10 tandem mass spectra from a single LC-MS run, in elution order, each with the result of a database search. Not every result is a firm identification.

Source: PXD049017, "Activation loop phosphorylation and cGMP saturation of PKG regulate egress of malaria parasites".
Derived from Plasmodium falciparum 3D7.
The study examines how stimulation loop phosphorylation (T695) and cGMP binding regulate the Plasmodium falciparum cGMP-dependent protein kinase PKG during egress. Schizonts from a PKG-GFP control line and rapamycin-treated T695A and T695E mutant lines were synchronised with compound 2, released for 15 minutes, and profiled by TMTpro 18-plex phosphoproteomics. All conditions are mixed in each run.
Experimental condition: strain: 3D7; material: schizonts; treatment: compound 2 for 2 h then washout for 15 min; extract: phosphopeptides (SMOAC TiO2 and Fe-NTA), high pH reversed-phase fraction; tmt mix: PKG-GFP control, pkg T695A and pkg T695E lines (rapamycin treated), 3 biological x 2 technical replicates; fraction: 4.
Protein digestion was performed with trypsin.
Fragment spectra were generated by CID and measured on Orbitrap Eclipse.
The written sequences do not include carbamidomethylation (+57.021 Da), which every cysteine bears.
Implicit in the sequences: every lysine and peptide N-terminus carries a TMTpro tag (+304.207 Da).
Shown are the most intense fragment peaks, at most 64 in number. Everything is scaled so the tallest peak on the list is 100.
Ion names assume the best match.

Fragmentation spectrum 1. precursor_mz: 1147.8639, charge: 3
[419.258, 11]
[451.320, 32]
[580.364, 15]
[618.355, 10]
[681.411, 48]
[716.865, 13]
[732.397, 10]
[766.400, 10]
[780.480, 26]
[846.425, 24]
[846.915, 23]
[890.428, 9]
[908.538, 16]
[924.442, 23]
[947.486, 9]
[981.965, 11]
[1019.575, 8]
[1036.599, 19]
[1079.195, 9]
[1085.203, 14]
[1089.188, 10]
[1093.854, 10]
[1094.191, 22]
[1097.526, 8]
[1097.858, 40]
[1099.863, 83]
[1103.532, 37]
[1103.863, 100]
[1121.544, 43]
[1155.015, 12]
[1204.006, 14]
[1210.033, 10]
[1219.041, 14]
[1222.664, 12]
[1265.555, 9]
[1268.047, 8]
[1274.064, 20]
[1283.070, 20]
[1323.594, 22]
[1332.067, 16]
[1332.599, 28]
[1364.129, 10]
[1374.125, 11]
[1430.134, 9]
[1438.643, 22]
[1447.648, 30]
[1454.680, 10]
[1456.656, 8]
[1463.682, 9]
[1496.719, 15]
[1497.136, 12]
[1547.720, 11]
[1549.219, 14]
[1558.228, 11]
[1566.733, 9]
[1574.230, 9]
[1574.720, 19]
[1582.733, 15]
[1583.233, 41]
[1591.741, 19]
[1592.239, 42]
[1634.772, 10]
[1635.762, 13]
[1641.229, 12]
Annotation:
| m/z | ion |
|---|---|
| 419.26 | b1 |
| 451.32 | y1 |
| 580.36 | y2 |
| 618.36 | b3 |
| 681.41 | y3 |
| 716.87 | b10++ |
| 732.40 | b4 |
| 766.40 | b11++ |
| 780.48 | y4 |
| 908.54 | y5 |
| 924.44 | b14-H3PO4++ |
| 947.49 | b6 |
| 1019.58 | y6-NH3 |
| 1036.60 | y6 |
| 1222.66 | y8 |
First choice: NAQNNTTNNRVCSS(+79.97)NCGEQQVTEK (0.70); else NAQNNTTNNRVCS(+79.97)SNCGEQQVTEK (0.30)
Localization is not certain.
Protein match: Ubiquitin specific protease, putative (PF3D7_0904600, Q8I3A3)

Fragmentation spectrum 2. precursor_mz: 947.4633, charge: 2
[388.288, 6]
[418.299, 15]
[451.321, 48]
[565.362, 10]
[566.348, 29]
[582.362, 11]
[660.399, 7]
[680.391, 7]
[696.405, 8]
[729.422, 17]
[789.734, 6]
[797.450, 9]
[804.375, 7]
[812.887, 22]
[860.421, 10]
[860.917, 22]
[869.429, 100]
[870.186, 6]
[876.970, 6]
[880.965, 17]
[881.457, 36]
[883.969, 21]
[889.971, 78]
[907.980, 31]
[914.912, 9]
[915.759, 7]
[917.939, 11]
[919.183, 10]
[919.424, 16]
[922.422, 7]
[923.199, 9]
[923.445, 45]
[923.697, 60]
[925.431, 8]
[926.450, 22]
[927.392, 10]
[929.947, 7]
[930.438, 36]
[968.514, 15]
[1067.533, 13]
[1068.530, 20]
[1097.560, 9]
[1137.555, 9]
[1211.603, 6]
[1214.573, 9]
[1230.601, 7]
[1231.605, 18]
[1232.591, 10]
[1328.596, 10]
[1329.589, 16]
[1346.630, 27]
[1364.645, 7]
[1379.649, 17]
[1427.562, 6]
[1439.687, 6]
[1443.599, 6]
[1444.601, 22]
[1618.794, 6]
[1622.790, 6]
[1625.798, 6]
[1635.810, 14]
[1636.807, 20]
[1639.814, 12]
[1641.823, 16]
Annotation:
| m/z | ion |
|---|---|
| 418.30 | b1 |
| 451.32 | y1 |
| 566.35 | y2 |
| 660.40 | b3 |
| 729.42 | b4-H3PO4 |
| 1067.53 | y7 |
| 1230.60 | b9-H3PO4 |
| 1328.60 | b9 |
| 1329.59 | b9 isotope |
| 1443.60 | b10 |
First choice: INQS(+79.97)GNTNDDK (0.90)
Modified residues: phosphorylation on S4
Protein match: PRE-binding protein (PF3D7_1011800, Q8IJS7)
Order taken from the database: N2-Q3, G5-D9

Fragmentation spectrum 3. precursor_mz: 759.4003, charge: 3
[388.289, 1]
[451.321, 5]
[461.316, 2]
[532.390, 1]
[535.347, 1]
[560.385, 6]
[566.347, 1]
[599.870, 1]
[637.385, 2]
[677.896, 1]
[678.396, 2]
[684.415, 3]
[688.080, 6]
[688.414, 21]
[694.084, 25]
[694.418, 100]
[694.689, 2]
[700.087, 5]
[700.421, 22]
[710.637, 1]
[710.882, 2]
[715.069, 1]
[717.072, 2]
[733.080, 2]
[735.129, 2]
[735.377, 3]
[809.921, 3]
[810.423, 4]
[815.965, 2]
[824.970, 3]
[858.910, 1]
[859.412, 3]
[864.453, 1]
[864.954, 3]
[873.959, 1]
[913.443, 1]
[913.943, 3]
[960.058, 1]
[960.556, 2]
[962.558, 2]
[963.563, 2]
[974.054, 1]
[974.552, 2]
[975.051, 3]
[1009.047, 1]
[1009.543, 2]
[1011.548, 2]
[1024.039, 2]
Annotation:
| m/z | ion |
|---|---|
| 451.32 | y1 |
| 461.32 | b1 |
| 532.39 | a2 |
| 535.35 | y4++ |
| 560.39 | b2 |
| 566.35 | y2 |
| 599.87 | y5++ |
| 637.39 | y3 |
| 677.90 | y7-H3PO4++ |
| 678.40 | y7-H3PO4++ isotope |
| 809.92 | y9-H3PO4++ |
| 810.42 | y9-H3PO4++ isotope |
| 858.91 | y9++ |
| 859.41 | y9++ isotope |
| 864.45 | b10-H3PO4++ |
| 913.44 | b10++ |
First choice: RVPS(+79.97)SS(+79.97)EKADK (0.45); else RVPS(+79.97)S(+79.97)SEKADK (0.40); else RVPSS(+79.97)S(+79.97)EKADK (0.05)
Localization is not certain.
Protein match: Uncharacterized protein (PF3D7_0932000, C0H583)

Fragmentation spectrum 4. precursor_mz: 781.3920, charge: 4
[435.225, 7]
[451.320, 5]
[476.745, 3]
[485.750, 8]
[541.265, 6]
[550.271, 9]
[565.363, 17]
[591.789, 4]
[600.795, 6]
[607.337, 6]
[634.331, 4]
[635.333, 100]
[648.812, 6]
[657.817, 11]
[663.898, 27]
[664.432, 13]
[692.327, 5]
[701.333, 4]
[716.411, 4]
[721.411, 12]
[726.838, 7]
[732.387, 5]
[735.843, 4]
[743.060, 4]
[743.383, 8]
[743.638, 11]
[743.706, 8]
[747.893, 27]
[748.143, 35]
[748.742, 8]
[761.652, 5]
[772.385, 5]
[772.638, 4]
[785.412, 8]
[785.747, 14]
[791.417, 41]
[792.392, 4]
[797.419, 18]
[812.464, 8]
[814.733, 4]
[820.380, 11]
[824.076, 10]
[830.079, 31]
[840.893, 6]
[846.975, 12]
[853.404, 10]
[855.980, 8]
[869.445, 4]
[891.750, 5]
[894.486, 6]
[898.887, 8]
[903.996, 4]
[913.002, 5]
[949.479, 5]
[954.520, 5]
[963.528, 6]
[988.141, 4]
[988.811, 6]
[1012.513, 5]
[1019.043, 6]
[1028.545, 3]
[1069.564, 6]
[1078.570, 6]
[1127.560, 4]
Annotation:
| m/z | ion |
|---|---|
| 435.23 | b5++ |
| 451.32 | y1 |
| 476.75 | b6-H2O++ |
| 485.75 | b6++ |
| 541.27 | b7-H2O++ |
| 550.27 | b7++ |
| 565.36 | y2 |
| 591.79 | b8-H2O++ |
| 600.80 | b8++ |
| 607.34 | a3 |
| 635.33 | b3 |
| 648.81 | b9-H2O++ |
| 657.82 | b9++ |
| 663.90 | y6++ |
| 664.43 | y3 |
| 692.33 | b10-H2O++ |
| 701.33 | b10++ |
| 721.41 | y7++ |
| 732.39 | b4 |
| 735.84 | b11-H3PO4++ |
| 792.39 | b12-H3PO4++ |
| 812.46 | y9-H3PO4++ |
| 820.38 | b16+++ |
| 830.08 | y16+++ |
| 853.40 | b17+++ |
| 855.98 | y10-H3PO4++ |
| 869.45 | b5 |
| 894.49 | y5 |
| 898.89 | b13++ |
| 913.00 | y11-H3PO4++ |
| 963.53 | y12-H3PO4++ |
| 1012.51 | y12++ |
| 1078.57 | y14-H3PO4++ |
| 1127.56 | y14++ |
First choice: SNEPHTETNSS(+79.97)IDKDDVNK (0.70); else SNEPHTETNS(+79.97)SIDKDDVNK (0.25)
Localization is not certain.
Protein match: Multidrug resistance protein 2 (PF3D7_1447900, Q8IKZ6)

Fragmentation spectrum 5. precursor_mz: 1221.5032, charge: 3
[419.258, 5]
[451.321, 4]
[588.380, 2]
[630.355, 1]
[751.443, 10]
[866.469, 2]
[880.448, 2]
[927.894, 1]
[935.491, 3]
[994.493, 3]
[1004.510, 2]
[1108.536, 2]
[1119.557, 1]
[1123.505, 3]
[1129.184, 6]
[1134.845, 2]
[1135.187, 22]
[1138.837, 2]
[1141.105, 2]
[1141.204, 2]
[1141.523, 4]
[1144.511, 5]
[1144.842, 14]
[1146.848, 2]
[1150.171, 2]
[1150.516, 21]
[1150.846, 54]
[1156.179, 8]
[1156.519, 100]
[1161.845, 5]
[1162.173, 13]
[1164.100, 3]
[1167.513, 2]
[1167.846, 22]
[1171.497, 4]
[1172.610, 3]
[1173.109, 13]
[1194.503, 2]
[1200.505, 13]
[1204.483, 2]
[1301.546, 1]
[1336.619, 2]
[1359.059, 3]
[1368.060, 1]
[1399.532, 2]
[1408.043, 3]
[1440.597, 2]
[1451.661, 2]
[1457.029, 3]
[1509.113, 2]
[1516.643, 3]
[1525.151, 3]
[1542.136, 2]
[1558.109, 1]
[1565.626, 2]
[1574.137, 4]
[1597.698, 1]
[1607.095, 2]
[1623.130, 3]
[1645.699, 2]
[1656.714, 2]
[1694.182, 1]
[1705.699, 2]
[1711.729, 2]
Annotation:
| m/z | ion |
|---|---|
| 419.26 | b1 |
| 451.32 | y1 |
| 588.38 | y2 |
| 630.36 | b3 |
| 751.44 | y3 |
| 866.47 | y4 |
| 880.45 | b5 |
| 935.49 | y5-H3PO4 |
| 994.49 | b6 |
| 1108.54 | b7 |
| 1336.62 | b9 |
| 1597.70 | b11 |
| 1711.73 | b12 |
First choice: NPNSYNNNNNM(+15.99)NSYYSHNS(+79.97)S(+79.97)DYHK (0.15); else NPNSYNNNNNM(+15.99)NSYYS(+79.97)HNSS(+79.97)DYHK (0.15); else NPNSYNNNNNM(+15.99)NS(+79.97)YYSHNSS(+79.97)DYHK (0.15); else NPNSYNNNNNM(+15.99)NSYY(+79.97)SHNSS(+79.97)DYHK (0.05)
Localization is not certain.

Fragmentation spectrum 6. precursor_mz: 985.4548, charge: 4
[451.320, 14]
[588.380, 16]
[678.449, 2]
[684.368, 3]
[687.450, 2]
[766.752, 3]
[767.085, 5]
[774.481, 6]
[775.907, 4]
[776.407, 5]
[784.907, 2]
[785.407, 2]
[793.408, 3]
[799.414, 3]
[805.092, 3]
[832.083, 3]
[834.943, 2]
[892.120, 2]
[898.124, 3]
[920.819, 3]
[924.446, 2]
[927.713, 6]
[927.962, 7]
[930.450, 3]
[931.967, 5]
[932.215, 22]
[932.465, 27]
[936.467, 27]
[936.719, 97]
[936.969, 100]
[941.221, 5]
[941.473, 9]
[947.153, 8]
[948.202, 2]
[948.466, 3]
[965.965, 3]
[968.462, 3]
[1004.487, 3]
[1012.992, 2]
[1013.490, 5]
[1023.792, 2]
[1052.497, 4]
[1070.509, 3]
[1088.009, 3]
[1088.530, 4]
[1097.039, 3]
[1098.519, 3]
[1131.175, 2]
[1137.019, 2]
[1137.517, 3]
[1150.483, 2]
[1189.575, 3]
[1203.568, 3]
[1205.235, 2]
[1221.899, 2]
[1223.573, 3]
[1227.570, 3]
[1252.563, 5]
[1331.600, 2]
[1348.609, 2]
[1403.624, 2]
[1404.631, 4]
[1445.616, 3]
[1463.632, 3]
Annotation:
| m/z | ion |
|---|---|
| 451.32 | y1 |
| 588.38 | y2 |
| 684.37 | y9++ |
| 687.45 | y3 |
| 774.48 | y4 |
| 775.91 | y11-H3PO4++ |
| 776.41 | y11-H3PO4++ isotope |
| 948.47 | b11++ |
| 1004.49 | b12-NH3++ |
| 1012.99 | b12++ |
| 1013.49 | b12++ isotope |
| 1052.50 | b7-H2O |
| 1070.51 | b7 |
| 1097.04 | b14-H3PO4++ |
| 1137.02 | b14-H2O++ |
| 1137.52 | b14-NH3++ |
| 1348.61 | b9 |
| 1445.62 | b10-H2O |
| 1463.63 | b10 |
First choice: SYQGSQDYDDKES(+79.97)VNS(+79.97)SSQQYSVHK (0.50); else SYQGSQDYDDKES(+79.97)VNSSS(+79.97)QQYSVHK (0.10); else SYQGSQDYDDKES(+79.97)VNSS(+79.97)SQQYSVHK (0.10)
Localization is not certain.

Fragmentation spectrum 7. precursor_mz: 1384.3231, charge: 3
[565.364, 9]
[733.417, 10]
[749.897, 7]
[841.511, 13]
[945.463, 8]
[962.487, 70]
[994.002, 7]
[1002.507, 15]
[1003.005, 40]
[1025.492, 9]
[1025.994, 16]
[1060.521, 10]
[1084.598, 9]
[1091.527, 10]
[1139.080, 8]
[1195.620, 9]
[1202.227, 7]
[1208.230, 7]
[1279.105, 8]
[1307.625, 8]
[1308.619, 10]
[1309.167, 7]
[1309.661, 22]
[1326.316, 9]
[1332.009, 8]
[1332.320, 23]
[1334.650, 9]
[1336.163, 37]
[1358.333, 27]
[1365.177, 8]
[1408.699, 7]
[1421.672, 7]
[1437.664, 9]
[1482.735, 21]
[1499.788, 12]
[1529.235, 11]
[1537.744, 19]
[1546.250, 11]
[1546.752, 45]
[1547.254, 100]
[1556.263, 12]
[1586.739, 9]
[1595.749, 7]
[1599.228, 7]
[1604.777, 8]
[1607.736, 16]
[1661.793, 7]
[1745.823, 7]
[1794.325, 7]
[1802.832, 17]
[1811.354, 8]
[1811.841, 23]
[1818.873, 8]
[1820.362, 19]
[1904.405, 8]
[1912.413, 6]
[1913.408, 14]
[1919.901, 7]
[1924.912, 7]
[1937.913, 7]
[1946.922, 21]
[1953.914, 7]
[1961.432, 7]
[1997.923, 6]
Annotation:
| m/z | ion |
|---|---|
| 565.36 | y2 |
| 733.42 | b4 |
| 749.90 | y9++ |
| 841.51 | y4 |
| 962.49 | b6 |
| 1002.51 | y13++ |
| 1025.49 | b15-H3PO4++ |
| 1025.99 | b15-H3PO4++ isotope |
| 1084.60 | y6 |
| 1091.53 | b7 |
| 1195.62 | y7-H2O |
| 1307.63 | b9-H3PO4 |
| 1308.62 | b9-H3PO4 isotope |
| 1309.17 | y18++ |
| 1309.66 | y18++ isotope |
| 1365.18 | y19-NH3++ |
| 1546.25 | y22-H3PO4++ |
| 1586.74 | y22-NH3++ |
First choice: NSNINDEFS(+79.97)ETQLRDNVYEERENEYINK (0.80); else NSNINDEFSET(+79.97)QLRDNVYEERENEYINK (0.10)
Localization is not certain.
Protein match: Transporter, putative (PF3D7_0305300, O97238)

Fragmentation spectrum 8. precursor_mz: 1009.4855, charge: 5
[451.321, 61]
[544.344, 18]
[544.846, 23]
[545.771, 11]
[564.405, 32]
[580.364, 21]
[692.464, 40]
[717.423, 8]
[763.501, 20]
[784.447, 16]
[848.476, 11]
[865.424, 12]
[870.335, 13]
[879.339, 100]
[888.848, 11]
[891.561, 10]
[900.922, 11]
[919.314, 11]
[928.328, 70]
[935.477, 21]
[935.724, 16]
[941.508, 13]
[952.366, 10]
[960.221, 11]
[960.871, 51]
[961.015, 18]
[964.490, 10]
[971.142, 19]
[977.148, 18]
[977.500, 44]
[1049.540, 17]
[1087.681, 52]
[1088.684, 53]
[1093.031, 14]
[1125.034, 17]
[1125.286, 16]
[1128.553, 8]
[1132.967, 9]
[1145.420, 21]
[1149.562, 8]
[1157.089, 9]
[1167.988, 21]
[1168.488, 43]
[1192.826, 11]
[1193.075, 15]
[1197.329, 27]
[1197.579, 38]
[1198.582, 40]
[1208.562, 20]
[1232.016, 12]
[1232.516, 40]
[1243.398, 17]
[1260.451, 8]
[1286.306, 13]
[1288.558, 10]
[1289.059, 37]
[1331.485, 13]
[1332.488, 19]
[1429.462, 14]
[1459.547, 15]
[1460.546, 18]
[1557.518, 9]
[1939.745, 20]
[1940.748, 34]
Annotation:
| m/z | ion |
|---|---|
| 451.32 | y1 |
| 545.77 | y6++ |
| 580.36 | y2 |
| 717.42 | y3 |
| 865.42 | b5 |
| 900.92 | y13-H3PO4++ |
| 964.49 | b6 |
| 1208.56 | b8 |
First choice: DSTQEVEDNIKDSIEGNKDDNANIS(+79.97)NDDEEHEK (0.65); else DSTQEVEDNIKDS(+79.97)IEGNKDDNANISNDDEEHEK (0.25)
Localization is not certain.
Protein match: Protein transport protein SEC7, putative (PF3D7_1442900, Q8IL42)

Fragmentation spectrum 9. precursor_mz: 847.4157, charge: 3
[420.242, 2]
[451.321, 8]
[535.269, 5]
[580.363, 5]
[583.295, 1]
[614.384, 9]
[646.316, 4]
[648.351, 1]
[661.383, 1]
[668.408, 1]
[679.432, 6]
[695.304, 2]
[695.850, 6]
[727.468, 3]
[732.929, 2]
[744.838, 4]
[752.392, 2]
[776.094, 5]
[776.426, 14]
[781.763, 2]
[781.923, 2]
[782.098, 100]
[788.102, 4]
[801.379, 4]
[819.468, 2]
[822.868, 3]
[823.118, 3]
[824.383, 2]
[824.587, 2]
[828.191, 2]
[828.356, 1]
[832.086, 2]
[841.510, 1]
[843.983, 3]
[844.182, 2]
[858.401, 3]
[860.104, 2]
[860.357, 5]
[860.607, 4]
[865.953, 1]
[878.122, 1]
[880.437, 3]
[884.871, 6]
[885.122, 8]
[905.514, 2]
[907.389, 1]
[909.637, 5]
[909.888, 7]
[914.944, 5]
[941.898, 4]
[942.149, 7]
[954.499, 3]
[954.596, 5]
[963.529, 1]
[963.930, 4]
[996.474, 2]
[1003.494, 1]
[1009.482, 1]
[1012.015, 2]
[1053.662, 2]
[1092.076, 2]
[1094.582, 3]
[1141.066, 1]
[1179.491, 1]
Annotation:
| m/z | ion |
|---|---|
| 420.24 | b1 |
| 451.32 | y1 |
| 535.27 | b2 |
| 583.30 | b7-H3PO4++ |
| 614.38 | y2 |
| 648.35 | b3 |
| 668.41 | y9-H3PO4++ |
| 695.30 | b9-H3PO4++ |
| 727.47 | y3 |
| 732.93 | y10-H3PO4++ |
| 744.84 | b10-H3PO4++ |
| 781.92 | y10++ |
| 801.38 | b11-H3PO4++ |
| 841.51 | y4 |
| 858.40 | b12-H3PO4++ |
| 880.44 | b5-H3PO4 |
| 907.39 | b12++ |
| 914.94 | b13-H3PO4++ |
| 954.50 | y13-H3PO4++ |
| 954.60 | y5 |
| 963.93 | b13++ |
| 996.47 | b14-H3PO4++ |
| 1003.49 | y13++ |
| 1009.48 | b6-H3PO4 |
| 1012.02 | y14-H3PO4++ |
| 1053.66 | y6 |
First choice: DDLYS(+79.97)ERGS(+79.97)VLNIYK (0.99)
Modified residues: phosphorylation on S5 and phosphorylation on S9
Protein match: Uncharacterized protein (PF3D7_1366300, A0A5K1K933)
Order taken from the database: Y4-S5, E6-S9

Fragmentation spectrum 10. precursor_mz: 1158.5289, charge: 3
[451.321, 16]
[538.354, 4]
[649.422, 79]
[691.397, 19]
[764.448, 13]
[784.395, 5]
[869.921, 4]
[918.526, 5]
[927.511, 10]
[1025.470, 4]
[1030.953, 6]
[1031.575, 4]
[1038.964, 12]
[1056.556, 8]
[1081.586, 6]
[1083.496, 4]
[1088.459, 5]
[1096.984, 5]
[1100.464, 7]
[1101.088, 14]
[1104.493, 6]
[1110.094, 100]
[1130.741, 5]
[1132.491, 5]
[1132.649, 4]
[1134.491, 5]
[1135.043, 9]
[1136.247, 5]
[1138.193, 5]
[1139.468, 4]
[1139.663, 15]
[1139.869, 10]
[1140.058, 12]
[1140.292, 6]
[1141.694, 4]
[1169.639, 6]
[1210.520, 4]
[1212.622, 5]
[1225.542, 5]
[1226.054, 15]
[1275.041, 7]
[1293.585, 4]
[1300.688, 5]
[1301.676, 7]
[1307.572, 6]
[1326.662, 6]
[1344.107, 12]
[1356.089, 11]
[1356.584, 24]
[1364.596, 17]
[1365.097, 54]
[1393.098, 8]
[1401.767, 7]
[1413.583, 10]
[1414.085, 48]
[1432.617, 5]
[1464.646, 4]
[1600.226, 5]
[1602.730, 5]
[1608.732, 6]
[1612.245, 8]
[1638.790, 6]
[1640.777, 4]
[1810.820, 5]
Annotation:
| m/z | ion |
|---|---|
| 451.32 | y1 |
| 649.42 | y3 |
| 764.45 | y4 |
| 869.92 | y12++ |
| 927.51 | y5 |
| 1056.56 | y6 |
| 1083.50 | y16-NH3++ |
| 1169.64 | y7 |
| 1300.69 | y8 |
First choice: TLGNNLY(+79.97)MNNESGDEHMLEYDPTK (0.60); else TLGNNLYMNNES(+79.97)GDEHMLEYDPTK (0.20); else T(+79.97)LGNNLYMNNESGDEHMLEYDPTK (0.10)
Localization is not certain.
Protein match: Uncharacterized protein (PF3D7_1352400, A0A5K1K907)